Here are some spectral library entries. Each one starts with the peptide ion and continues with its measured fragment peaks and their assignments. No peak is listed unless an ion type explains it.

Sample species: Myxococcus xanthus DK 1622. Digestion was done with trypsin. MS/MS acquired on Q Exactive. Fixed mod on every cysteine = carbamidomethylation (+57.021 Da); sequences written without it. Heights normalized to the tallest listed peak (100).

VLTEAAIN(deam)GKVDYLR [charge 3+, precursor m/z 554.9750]
115.087 / 7% int. AA-28
136.076 / 26% immonium Y
143.082 / 7% int. AA
157.134 / 17% int. AI-28
158.092 / 5% y1-17
173.092 / 5% int. EA-28
175.119 / 33% y1
185.129 / 6% int. AI
185.165 / 100% a2
187.145 / 14% int. LT-28
197.128 / 8% int. LT-18
201.087 / 8% int. EA
201.124 / 8% int. IN(deam)-28
203.103 / 25% int. TE-28
213.087 / 8% int. TE-18
213.160 / 37% b2
215.139 / 8% int. LT
229.118 / 6% int. IN(deam)
231.097 / 41% int. TE
272.124 / 15% int. EAA
284.123 / 6% int. TEA-18
302.134 / 40% int. TEA
373.172 / 34% int. TEAA
425.743 / 10% y7^2
451.267 / 28% y3
483.257 / 27% y8^2
539.803 / 11% y9^2
566.296 / 17% y4
575.319 / 8% y10^2
610.838 / 16% y11^2
665.363 / 20% y5
675.360 / 9% y12^2
725.882 / 14% y13^2
793.462 / 8% y6
850.479 / 28% y7
948.483 / 6% y8-17
965.504 / 79% y8
1078.591 / 22% y9
1149.632 / 9% y10
1220.671 / 7% y11
Probability correct: 0.99

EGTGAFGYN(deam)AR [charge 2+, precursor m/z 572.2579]
84.045 / 16% immonium E-18
101.072 / 5% int. GA-28
102.055 / 15% a1
120.081 / 32% immonium F
129.066 / 6% int. GA
136.076 / 12% immonium Y
158.093 / 6% y1-17
159.077 / 36% a2
169.061 / 13% b2-18
175.119 / 32% y1
187.072 / 23% b2
205.097 / 2% int. FG
212.103 / 7% int. TGA-18
230.113 / 10% int. TGA
246.156 / 100% y2
270.108 / 20% b3-18
287.136 / 5% int. GTGA
327.130 / 67% b4-18
343.173 / 9% y3-18
344.157 / 11% y3-17
361.183 / 42% y3
364.672 / 5% y6^2
398.167 / 26% b5-18
524.247 / 18% y4
545.233 / 4% b6-18
581.268 / 89% y5
728.337 / 93% y6
799.373 / 24% y7
856.394 / 39% y8
957.450 / 4% y9
Probability correct: 0.98

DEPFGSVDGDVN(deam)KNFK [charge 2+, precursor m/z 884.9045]
129.102 / 42% y1-18
130.086 / 16% y1-17
147.113 / 27% y1
217.082 / 26% a2
217.133 / 76% int. PF-28
245.077 / 34% b2
245.128 / 41% int. PF
294.181 / 16% y2
302.150 / 29% int. PFG
342.130 / 28% b3
389.182 / 18% int. PFGS
408.224 / 16% y3
536.318 / 27% y4
546.222 / 10% b5
603.276 / 16% int. PFGSVD
640.810 / 15% y12^2
651.347 / 14% y5
714.337 / 12% y13^2
750.420 / 19% y6
753.867 / 21% y14-18^2
762.870 / 94% y14^2
763.370 / 100% y14^2+i
922.464 / 39% y8
1037.488 / 42% y9
1136.564 / 26% y10
1223.588 / 16% y11
1263.599 / 5% y12-17
1280.614 / 54% y12
1427.679 / 21% y13
1524.724 / 13% y14
Probability correct: 0.99

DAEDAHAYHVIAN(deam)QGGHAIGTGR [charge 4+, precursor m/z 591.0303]
175.119 / 84% y1
187.071 / 93% b2
232.140 / 26% y2
356.197 / 15% y7^2
372.170 / 25% int. HAY
390.210 / 97% y4
413.221 / 33% y9^2
468.245 / 38% y10-18^2
468.737 / 46% y10-17^2
477.250 / 50% y10^2
503.294 / 95% y5
505.701 / 72% b9^2
534.761 / 75% y11^2
570.283 / 100% y12^2
574.335 / 100% y6
626.821 / 29% y13^2
710.269 / 24% b7
825.441 / 67% y9
826.426 / 31% y16^2
873.331 / 46% b8
953.489 / 30% y10
1010.396 / 39% b9
1068.514 / 32% y11
1139.554 / 35% y12
Probability correct: 0.99